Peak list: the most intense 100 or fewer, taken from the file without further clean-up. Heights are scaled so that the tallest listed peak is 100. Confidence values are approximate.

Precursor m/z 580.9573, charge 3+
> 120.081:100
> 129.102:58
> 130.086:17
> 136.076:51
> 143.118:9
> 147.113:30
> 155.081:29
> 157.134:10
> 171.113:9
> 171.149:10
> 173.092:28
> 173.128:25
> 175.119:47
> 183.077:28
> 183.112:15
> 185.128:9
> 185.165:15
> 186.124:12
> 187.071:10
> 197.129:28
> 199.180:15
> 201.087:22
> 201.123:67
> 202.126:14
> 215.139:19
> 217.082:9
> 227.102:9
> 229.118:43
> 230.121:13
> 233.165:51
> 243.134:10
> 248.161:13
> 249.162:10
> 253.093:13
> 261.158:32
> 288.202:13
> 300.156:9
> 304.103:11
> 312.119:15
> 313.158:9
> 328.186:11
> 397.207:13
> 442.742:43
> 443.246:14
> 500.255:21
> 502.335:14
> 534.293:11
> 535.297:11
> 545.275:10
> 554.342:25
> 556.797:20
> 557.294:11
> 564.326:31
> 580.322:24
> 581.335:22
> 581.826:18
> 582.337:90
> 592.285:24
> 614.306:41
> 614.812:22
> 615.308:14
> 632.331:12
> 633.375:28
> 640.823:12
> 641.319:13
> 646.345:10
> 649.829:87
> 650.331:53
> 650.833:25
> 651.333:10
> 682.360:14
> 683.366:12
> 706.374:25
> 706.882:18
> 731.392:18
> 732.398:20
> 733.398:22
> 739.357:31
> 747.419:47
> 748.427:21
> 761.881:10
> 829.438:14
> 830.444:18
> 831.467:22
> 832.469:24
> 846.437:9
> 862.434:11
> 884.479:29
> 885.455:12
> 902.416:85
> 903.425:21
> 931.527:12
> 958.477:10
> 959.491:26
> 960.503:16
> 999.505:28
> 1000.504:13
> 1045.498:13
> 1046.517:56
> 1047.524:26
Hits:
1. EAEIADLDHNMTLLR: confident
Modified residues: none
Chemical formula: C73H121N21O26S
Theoretical neutral mass: 1739.8512 Da
Mass error: -0.7 ppm
Observed mass: 1739.850 Da
What each peak is: 175.119 y1, 288.202 y2, 502.335 y4, 633.375 y5, 747.419 y6, 884.479 y7, 442.742 y7²⁺, 999.505 y8, 500.255 y8²⁺, 556.797 y9²⁺, 614.306 y10²⁺, 649.829 y11²⁺, 706.374 y12²⁺, 201.087 b2, 640.823 y11-H2O²⁺, 641.319 y11-NH3²⁺, 761.881 y13-H2O²⁺, 183.077 b2-H2O, 312.119 b3-H2O, 173.092 a2, 300.156 internal IAD, 443.246 y7²⁺ M+1, 557.294 y9²⁺ M+1, 614.812 y10²⁺ M+1, 615.308 y10²⁺ M+2, 650.331 y11²⁺ M+1, 650.833 y11²⁺ M+2, 651.333 y11²⁺ M+3, 748.427 y6 M+1, 1000.504 y8 M+1

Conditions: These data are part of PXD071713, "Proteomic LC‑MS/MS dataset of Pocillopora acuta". Sample: Pocillopora acuta. Conditions of this sample: material: whole larvae (pool of 10); time: stage 4 settler. Proteins were subjected to digestion with trypsin. Fragmentation was carried out by HCD, with Q Exactive HF as the instrument.